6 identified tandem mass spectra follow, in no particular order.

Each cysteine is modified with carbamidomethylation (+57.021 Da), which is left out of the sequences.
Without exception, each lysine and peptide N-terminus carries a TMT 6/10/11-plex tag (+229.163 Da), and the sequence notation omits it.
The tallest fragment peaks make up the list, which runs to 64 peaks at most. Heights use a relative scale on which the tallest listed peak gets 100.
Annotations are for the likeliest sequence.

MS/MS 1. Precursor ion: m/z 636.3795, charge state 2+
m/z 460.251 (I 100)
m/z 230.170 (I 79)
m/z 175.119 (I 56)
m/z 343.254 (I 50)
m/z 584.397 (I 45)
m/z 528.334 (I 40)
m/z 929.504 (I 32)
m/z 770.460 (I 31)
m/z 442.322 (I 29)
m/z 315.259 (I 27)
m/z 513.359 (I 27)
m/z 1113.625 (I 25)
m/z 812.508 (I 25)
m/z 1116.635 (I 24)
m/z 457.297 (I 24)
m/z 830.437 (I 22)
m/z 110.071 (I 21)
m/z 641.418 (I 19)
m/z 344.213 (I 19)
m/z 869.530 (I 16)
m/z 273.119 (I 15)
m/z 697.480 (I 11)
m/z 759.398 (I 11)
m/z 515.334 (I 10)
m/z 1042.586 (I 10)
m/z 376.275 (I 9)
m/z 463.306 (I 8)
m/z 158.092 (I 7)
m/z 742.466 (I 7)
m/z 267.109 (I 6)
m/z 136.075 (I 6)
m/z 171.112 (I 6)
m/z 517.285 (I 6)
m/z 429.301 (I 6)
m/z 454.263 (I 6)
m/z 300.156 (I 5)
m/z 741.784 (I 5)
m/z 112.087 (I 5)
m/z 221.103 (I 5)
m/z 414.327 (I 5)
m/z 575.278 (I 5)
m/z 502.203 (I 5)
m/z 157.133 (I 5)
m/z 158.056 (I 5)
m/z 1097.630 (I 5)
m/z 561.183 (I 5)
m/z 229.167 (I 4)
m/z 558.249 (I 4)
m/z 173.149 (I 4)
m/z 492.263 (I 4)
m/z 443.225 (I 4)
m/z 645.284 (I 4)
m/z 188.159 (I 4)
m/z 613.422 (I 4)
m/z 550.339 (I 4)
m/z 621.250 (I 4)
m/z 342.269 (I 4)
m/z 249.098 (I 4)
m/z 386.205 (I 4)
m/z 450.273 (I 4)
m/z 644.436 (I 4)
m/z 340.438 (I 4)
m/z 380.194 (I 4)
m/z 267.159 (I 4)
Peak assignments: 112.087 immonium R-17, 158.092 y1-17, 171.112 internal VA, 175.119 y1, 230.170 tag ion, 273.119 y2-17, 300.156 internal AID, 315.259 a1, 343.254 b1, 386.205 y3-17, 414.327 a2, 442.322 b2, 443.225 y4-17, 460.251 y4, 513.359 b3, 558.249 y5-17, 575.278 y5, 584.397 b4, 697.480 b5, 759.398 y7, 812.508 b6, 830.437 y8, 869.530 b7, 929.504 y9, 1097.630 b9
Sequence: LVAAIDGIDR 99%
PTMs: only the fixed ones
Molecular formula: C53[13C]4H99N14[15N]O17
Error: -0.3 ppm
Neutral mass: 1270.744 Da
Order not shown by the fragments: I8-D9

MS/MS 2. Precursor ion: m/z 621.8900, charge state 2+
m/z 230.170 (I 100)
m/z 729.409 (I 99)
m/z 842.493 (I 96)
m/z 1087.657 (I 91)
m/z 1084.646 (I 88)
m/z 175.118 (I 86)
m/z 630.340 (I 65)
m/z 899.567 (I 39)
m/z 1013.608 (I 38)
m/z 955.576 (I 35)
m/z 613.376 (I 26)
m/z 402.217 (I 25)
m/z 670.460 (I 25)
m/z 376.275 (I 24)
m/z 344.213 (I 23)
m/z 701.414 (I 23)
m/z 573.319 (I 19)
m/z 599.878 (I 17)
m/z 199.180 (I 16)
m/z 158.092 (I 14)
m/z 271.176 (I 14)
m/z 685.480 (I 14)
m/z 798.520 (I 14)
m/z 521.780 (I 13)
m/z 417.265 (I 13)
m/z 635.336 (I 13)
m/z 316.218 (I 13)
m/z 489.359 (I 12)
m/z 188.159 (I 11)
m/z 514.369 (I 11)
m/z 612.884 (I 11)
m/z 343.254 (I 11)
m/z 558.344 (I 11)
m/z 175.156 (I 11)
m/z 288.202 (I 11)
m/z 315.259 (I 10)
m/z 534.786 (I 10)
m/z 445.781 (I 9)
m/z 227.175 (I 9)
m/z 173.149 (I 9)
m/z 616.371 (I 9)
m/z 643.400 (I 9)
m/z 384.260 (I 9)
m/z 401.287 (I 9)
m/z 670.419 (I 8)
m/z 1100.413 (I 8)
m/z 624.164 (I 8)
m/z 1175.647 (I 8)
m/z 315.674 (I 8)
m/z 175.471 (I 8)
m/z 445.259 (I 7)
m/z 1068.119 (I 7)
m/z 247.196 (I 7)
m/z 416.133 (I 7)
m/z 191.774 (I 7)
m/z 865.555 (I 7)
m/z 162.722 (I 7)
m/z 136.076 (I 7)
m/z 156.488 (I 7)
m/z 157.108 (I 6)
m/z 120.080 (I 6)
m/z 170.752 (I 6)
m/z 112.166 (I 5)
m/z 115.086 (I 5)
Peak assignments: 157.108 y1-18, 158.092 y1-17, 175.118 y1, 199.180 internal IL-28, 227.175 internal IL, 230.170 tag ion, 271.176 y2-17, 288.202 y2, 316.218 a1, 344.213 b1, 384.260 y3-17, 401.287 y3, 417.265 a2, 445.259 b2, 514.369 y4, 573.319 b3, 612.884 prec-18^2, 613.376 prec-17^2, 630.340 b4, 670.460 y6, 701.414 a5, 729.409 b5, 798.520 y7, 842.493 b6, 899.567 y8, 955.576 b7
Sequence: NTQGVILIR 99%
PTMs: only the fixed ones
Molecular formula: C52[13C]4H100N15[15N]O15
Error: -0.3 ppm
Neutral mass: 1241.765 Da
Order not shown by the fragments: none

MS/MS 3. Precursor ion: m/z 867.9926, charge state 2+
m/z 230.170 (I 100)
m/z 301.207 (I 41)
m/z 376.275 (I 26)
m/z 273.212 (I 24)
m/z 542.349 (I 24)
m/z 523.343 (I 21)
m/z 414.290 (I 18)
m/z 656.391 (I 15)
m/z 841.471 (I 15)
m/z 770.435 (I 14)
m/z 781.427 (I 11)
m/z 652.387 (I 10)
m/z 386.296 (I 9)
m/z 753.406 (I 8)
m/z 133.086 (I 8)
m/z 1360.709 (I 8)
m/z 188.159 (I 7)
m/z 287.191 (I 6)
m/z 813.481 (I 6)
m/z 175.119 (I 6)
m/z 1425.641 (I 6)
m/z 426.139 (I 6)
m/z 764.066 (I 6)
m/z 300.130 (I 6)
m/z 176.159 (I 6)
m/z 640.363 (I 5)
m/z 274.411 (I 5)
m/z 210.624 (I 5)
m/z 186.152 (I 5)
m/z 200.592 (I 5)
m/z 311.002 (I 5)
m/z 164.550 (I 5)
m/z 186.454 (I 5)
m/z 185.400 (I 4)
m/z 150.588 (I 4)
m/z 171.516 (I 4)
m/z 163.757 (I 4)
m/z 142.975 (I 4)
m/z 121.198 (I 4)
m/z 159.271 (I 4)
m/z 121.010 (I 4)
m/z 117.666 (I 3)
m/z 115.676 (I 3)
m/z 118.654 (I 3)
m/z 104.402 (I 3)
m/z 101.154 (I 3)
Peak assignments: 230.170 tag ion, 273.212 a1, 300.130 internal NNA, 301.207 b1, 376.275 y1, 386.296 a2, 414.290 b2, 523.343 y2, 542.349 b3, 652.387 y3, 656.391 b4, 753.406 b5-17, 770.435 b5, 781.427 y4, 813.481 a6, 841.471 b6
Sequence: ALQNNAIEEFK 99%
PTMs: only the fixed ones
Molecular formula: C72[13C]8H129N17[15N]2O23
Error: -0.7 ppm
Neutral mass: 1733.971 Da
Order not shown by the fragments: none

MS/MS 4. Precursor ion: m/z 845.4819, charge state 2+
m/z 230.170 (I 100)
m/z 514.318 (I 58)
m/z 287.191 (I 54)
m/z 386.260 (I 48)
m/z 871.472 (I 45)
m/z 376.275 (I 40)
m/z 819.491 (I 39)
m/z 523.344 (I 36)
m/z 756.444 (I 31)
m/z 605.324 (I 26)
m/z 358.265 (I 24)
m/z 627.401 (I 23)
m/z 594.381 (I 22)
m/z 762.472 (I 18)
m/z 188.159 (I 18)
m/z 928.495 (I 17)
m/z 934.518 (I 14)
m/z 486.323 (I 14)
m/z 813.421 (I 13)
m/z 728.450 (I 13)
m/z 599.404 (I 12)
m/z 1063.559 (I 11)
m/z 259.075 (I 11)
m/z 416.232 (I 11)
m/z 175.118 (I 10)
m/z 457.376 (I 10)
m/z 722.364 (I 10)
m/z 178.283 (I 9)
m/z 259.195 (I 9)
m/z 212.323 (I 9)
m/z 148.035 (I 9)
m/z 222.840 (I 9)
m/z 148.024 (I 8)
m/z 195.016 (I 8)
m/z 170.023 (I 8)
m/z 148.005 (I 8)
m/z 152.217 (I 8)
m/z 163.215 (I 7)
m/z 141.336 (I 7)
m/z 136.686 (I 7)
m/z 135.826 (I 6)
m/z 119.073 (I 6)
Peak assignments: 230.170 tag ion, 259.195 a1, 287.191 b1, 358.265 a2, 376.275 y1, 386.260 b2, 486.323 a3, 514.318 b3, 523.344 y2, 594.381 y3, 599.404 a4, 627.401 b4, 728.450 a5, 756.444 b5, 762.472 y5, 819.491 y6, 871.472 b6, 928.495 b7, 934.518 y7, 1063.559 y8
Sequence: GVQLEDGPAAFK 99%
PTMs: only the fixed ones
Molecular formula: C71[13C]8H126N16[15N]2O22
Error: -0.6 ppm
Neutral mass: 1688.949 Da
Order not shown by the fragments: P8-A9

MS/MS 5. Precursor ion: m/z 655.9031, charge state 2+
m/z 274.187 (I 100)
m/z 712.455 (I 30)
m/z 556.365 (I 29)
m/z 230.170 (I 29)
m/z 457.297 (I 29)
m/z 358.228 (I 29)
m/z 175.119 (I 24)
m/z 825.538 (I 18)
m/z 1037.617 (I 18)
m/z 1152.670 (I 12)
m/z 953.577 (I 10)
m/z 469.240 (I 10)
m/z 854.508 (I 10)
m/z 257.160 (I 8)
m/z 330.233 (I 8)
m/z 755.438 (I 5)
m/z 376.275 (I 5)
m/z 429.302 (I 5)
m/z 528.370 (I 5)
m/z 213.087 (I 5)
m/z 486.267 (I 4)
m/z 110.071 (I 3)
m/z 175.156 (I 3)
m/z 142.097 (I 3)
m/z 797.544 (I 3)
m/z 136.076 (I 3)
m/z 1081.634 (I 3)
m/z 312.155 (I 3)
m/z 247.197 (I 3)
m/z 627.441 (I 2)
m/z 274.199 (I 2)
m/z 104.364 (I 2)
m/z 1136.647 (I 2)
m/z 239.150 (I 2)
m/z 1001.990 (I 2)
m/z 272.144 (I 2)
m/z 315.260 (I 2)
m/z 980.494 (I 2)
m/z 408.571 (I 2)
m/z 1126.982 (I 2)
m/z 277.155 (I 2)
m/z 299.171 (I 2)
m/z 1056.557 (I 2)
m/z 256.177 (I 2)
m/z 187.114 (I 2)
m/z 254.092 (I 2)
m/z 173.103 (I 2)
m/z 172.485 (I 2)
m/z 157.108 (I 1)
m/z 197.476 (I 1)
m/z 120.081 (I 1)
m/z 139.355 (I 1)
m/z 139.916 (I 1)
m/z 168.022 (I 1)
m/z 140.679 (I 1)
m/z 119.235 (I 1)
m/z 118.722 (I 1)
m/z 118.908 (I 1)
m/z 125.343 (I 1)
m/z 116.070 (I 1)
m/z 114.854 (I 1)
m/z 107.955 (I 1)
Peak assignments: 157.108 y1-18, 175.119 y1, 213.087 internal PD, 230.170 tag ion, 256.177 y2-18, 257.160 y2-17, 274.187 y2, 312.155 internal PDV, 330.233 a1, 358.228 b1, 429.302 a2, 457.297 b2, 469.240 y4-17, 486.267 y4, 528.370 a3, 556.365 b3, 712.455 b5, 755.438 y7, 797.544 a6, 825.538 b6, 854.508 y8, 953.577 y9, 1037.617 b8
Sequence: QVVVGLPDVR 99%
PTMs: only the fixed ones
Molecular formula: C56[13C]4H104N15[15N]O16
Error: -0.3 ppm
Neutral mass: 1309.792 Da
Order not shown by the fragments: V4-G5, P7-D8

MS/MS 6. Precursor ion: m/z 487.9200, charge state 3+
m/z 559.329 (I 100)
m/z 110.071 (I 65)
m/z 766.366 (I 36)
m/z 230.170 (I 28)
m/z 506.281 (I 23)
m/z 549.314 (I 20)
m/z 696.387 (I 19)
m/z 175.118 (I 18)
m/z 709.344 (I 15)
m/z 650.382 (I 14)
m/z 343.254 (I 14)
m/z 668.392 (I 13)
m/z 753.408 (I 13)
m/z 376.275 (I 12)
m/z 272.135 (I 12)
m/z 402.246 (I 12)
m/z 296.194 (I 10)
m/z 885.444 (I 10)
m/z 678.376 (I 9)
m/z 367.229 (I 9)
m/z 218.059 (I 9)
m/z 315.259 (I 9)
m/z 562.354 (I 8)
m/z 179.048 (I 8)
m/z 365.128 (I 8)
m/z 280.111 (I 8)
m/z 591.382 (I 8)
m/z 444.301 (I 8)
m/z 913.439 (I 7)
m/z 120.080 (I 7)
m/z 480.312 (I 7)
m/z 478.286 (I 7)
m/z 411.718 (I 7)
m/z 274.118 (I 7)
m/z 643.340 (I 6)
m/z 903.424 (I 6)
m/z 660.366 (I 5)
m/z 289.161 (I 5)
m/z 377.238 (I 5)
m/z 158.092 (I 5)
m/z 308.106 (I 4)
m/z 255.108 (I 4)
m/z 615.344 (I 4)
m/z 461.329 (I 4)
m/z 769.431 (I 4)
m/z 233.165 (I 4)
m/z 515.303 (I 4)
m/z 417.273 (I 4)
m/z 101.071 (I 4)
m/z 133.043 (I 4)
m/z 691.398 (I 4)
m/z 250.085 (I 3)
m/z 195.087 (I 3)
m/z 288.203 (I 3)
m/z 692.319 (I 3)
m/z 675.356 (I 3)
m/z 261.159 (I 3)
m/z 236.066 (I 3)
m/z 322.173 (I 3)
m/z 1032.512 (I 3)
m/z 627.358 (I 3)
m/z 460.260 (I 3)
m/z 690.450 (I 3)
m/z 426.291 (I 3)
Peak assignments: 110.071 immonium H, 120.080 immonium F, 133.043 immonium C(cam), 158.092 y1-17, 175.118 y1, 195.087 internal HG, 218.059 internal GC, 230.170 tag ion, 233.165 internal FL-28, 261.159 internal FL, 272.135 y2-17, 280.111 internal CF-28, 289.161 y2, 308.106 internal CF, 315.259 a1, 343.254 b1, 365.128 internal GCF, 402.246 y3, 426.291 b2-18, 444.301 b2, 549.314 y4, 559.329 b3, 668.392 a4, 678.376 b4-18, 692.319 y5-17, 696.387 b4, 709.344 y5, 753.408 b5, 766.366 y6, 885.444 a6, 903.424 y7, 913.439 b6
Sequence: LTDHGCFLNR 99%
PTMs: only the fixed ones
Molecular formula: C60[13C]4H101N18[15N]O18S
Error: -1.1 ppm
Neutral mass: 1460.738 Da
Order not shown by the fragments: none

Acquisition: The peptides come from proteins digested with trypsin. The spectra were recorded on Orbitrap Fusion Lumos.